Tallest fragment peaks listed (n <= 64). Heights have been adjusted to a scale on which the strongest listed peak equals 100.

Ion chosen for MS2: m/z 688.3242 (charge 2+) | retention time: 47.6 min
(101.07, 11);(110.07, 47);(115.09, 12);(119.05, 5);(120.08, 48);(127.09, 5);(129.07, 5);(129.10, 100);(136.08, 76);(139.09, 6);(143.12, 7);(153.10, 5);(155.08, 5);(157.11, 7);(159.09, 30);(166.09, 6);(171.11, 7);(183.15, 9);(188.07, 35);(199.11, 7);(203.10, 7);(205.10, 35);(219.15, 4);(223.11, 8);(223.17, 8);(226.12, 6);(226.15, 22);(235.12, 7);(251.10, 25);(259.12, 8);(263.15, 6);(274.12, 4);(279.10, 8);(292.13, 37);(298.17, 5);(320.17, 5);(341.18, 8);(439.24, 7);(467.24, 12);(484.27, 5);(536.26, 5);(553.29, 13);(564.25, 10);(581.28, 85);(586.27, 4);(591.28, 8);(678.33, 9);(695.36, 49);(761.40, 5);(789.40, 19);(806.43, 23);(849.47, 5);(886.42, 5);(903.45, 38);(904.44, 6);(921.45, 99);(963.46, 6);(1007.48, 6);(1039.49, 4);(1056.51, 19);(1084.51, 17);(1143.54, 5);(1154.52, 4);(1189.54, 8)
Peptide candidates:
#1 RYFNPKDYSW (prob. 0.99)
Bond coverage: 8 of 9 | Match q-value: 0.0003 | Neutral mass: 1374.634 Da
Peak annotations:
120.08 F immonium
136.08 Y immonium
159.09 W immonium
205.10 y1
223.11 int(YS-CO)
226.15 int(PK)
251.10 int(YS)
274.12 y2-H2O
279.10 int(DY)
292.13 y2
320.17 b2
341.18 int(PKD)
439.24 a3
467.24 b3
553.29 a4
564.25 b4-NH3
581.28 b4
586.27 b9++
591.28 int(PKDYS)
678.33 b5
789.40 b6-NH3
806.43 b6
921.45 b7
1084.51 b8
1154.52 b9-NH3

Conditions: Species: Homo sapiens. Data were acquired on peptides that had not been treated with a protease. Instrument of acquisition: Q Exactive.